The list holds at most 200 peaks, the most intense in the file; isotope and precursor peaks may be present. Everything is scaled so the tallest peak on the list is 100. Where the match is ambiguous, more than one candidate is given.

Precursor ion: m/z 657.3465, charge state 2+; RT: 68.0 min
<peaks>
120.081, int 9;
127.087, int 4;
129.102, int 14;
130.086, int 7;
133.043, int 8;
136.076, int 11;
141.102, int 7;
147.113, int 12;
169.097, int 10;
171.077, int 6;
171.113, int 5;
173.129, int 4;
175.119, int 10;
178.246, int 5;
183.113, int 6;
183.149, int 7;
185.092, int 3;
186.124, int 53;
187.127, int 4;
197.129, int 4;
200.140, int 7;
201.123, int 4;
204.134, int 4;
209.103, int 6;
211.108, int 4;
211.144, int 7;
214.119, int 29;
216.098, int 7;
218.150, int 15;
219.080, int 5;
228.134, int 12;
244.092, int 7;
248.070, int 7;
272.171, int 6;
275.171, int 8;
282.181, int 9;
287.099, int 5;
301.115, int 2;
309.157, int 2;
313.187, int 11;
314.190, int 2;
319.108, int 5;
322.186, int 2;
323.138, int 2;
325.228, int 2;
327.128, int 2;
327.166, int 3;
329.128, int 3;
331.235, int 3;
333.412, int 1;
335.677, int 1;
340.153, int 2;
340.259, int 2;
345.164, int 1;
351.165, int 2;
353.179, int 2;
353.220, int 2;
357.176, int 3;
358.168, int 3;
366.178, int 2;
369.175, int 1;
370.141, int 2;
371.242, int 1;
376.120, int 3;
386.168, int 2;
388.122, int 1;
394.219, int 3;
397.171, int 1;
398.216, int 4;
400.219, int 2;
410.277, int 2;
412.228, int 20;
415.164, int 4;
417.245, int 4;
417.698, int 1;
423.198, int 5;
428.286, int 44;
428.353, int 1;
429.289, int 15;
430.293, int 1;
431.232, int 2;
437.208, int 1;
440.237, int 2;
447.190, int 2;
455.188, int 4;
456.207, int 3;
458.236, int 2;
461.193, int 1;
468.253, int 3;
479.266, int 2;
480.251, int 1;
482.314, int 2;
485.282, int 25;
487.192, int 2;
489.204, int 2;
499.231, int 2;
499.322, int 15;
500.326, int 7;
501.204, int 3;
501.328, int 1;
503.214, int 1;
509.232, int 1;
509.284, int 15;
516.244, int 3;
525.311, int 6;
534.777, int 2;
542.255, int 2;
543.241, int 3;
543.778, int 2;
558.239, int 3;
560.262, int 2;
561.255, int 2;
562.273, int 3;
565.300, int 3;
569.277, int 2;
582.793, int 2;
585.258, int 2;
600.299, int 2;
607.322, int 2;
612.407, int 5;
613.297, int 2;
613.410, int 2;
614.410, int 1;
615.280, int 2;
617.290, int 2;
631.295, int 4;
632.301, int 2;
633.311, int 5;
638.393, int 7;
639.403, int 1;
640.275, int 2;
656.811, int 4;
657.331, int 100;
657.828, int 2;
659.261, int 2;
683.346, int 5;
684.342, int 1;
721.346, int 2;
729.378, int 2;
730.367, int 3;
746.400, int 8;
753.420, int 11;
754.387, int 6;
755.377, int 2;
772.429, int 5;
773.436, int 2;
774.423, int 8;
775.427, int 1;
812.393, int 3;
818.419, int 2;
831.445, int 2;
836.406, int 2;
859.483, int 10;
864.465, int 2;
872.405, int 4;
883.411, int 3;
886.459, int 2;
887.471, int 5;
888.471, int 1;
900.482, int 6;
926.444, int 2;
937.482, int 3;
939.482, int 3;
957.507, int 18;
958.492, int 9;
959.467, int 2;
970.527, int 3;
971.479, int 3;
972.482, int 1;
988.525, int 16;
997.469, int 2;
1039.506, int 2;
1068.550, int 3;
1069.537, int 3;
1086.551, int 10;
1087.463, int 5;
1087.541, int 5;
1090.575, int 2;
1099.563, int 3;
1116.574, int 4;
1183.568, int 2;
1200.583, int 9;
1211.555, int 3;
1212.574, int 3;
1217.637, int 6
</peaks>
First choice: INEGFDLLHAGK (99%)
Mods: none; Molecular formula: C59H92N16O18; Precursor mass error: +0.7 ppm; Share of listed intensity explained: 26%; Cleavages seen: 11 of 11; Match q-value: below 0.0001; Source protein: Alcohol dehydrogenase-like C-terminal domain-containing protein (g.26193, A0A1B6G2J5); Protein positions: 181-192; Order not fixed by the main ion series: none
Ion assignments:
  186.124 y2-H2O+
  412.228 y4+
  957.507 y9+
  129.102 y1-H2O+
  228.134 b2+
  147.113 y1+
  753.420 y7+
  1086.551 y10+
  1200.583 y11+
  120.081 F immonium
  275.171 y3+
  638.393 y6+
  200.140 a2+
  130.086 y1-NH3+
  525.311 y5+
  900.482 y8+
  204.134 y2+
  211.108 b2-NH3+
  187.127 y2-H2O+ isotope
  1068.550 y10-H2O+
  394.219 y4-H2O+
  939.482 y9-H2O+
  1069.537 y10-NH3+
  357.176 b3+
  534.777 y10-H2O++
  1183.568 y11-NH3+
  479.266 y9++
  561.255 b5+
  301.115 int NEG
  1039.506 b9+
  322.186 int LHA
  659.261 b6-NH3+
  340.153 b3-NH3+
  543.778 y10++
  397.171 b4-NH3+
Another precursor seems to contribute: NVVSC(cam)ASC(cam)TTNC(cam)LAPLAK (3+, m/z 655.98): b2+ 214.119, y2+ 218.150, b3+ 313.187, b4+ 400.219, y4+ 428.286, y5+ 499.322, y6+ 612.407, y7+ 772.429

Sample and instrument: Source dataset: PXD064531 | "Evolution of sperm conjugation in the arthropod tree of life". Cleavage enzyme: trypsin. For these measurements the instrument was Orbitrap Fusion Lumos.